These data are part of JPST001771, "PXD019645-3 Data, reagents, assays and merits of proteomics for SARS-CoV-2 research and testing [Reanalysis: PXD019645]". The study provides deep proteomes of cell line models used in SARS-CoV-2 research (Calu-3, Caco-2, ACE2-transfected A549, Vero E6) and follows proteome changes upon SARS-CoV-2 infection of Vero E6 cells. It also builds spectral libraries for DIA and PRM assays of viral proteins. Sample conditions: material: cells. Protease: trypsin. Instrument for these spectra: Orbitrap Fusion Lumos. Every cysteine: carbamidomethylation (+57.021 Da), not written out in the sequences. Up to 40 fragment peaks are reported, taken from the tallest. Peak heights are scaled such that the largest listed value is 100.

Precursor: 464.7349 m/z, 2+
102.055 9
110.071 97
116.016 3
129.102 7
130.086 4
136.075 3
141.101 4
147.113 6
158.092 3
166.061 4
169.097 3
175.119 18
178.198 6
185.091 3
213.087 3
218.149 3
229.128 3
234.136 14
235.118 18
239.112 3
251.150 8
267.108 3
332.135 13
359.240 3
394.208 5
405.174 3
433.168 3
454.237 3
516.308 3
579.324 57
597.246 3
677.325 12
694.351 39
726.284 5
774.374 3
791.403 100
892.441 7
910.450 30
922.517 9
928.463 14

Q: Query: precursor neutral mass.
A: From (m/z − 1.00728) × 2 we get 927.455 Da.

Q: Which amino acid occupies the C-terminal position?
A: R = arginine.

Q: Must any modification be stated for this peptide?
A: No reportable modification.

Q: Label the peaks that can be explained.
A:
- y1, 175.119
- y3, 359.240
- y5, 579.324
- y6, 694.351
- y7, 791.403
- b2, 235.118
- y1-NH3, 158.092
- y2-NH3, 229.128
- y6-NH3, 677.325
- y7-NH3, 774.374
- b3-H2O, 332.135
- precursor, 928.463
- internal PD-CO, 185.091
- internal PD, 213.087
- internal PDGY, 433.168
- immonium H, 110.071
- immonium Y, 136.075

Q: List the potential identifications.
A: HPDGYLAR (very strong)